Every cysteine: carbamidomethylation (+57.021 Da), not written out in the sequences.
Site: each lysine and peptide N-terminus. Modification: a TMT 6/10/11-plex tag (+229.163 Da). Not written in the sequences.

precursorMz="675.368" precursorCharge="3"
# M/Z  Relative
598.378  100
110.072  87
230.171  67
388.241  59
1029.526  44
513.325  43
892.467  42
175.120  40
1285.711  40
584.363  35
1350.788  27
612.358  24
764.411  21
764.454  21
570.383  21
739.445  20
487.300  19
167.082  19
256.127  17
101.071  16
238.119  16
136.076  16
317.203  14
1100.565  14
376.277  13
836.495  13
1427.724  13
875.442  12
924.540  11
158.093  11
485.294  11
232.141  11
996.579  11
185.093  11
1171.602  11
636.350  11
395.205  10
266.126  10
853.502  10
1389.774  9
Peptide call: SAPLPSAAAHQQQLYGR
Estimated confidence: 99%
Modifications: only the fixed ones; Molecular formula: C86[13C]4H143N26[15N]O26; Explained intensity: 70%; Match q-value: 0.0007; Protein's organism: Homo sapiens; Precursor neutral mass: 2023.082 Da
Fragment matches: 101.071 -> imm Q | 110.072 -> imm H | 136.076 -> imm Y | 158.093 -> y1-NH3 | 167.082 -> internal PS-H2O | 175.120 -> y1 | 185.093 -> internal PS | 230.171 -> cleaved tag | 232.141 -> y2 | 266.126 -> internal HQ | 317.203 -> b1 | 388.241 -> b2 | 395.205 -> y3 | 485.294 -> b3 | 570.383 -> a4 | 598.378 -> b4 | 636.350 -> y5 | 764.411 -> y6 | 764.454 -> b6-H2O | 853.502 -> b7 | 875.442 -> y7-NH3 | 892.467 -> y7 | 924.540 -> b8 | 1029.526 -> y8 | 1100.565 -> y9 | 1171.602 -> y10

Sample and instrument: This one is from Homo sapiens. Recorded for this sample: strain: iPSC line with NKX2-1 GFP and SFTPC tdTomato reporters; material: iPSC-derived alveolar epithelial type 2 cells; genotype: doxycycline-inducible KRAS G12D in AAVS1; extract: whole proteome; tmt mix: doxycycline vs vehicle. The digest was prepared with trypsin. Source instrument: Q Exactive HF-X. The software merged each recognised isotope cluster into one peak at charge 1.